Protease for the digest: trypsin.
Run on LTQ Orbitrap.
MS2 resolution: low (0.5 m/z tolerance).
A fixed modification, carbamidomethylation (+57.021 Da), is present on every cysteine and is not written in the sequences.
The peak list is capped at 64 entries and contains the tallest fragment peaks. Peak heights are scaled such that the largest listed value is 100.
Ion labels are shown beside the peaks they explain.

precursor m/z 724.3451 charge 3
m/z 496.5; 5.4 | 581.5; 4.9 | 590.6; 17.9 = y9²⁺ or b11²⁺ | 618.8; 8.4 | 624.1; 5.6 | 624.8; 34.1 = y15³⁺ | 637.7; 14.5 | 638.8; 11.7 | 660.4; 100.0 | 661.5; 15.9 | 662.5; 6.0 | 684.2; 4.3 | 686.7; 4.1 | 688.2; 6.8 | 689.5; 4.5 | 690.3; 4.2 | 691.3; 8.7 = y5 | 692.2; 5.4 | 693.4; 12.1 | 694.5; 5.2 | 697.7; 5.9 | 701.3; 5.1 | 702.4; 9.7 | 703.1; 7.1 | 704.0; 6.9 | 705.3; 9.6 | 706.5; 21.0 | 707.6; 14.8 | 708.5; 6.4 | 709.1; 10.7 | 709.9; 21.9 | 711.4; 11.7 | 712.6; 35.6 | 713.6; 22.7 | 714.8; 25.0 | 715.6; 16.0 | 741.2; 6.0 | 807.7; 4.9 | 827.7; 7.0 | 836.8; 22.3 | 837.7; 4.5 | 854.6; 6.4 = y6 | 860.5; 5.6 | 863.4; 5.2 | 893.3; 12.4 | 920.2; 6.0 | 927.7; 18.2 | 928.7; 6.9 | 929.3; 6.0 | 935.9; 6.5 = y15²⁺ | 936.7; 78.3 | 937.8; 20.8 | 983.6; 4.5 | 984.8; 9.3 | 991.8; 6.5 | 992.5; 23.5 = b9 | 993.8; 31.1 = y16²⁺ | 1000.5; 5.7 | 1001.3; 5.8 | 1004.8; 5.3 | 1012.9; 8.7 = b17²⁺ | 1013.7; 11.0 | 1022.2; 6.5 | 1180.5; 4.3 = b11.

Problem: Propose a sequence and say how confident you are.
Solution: NADGTVRYDSTHYKETWK (0.99)

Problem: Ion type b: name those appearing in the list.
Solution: b9, b11 and b17.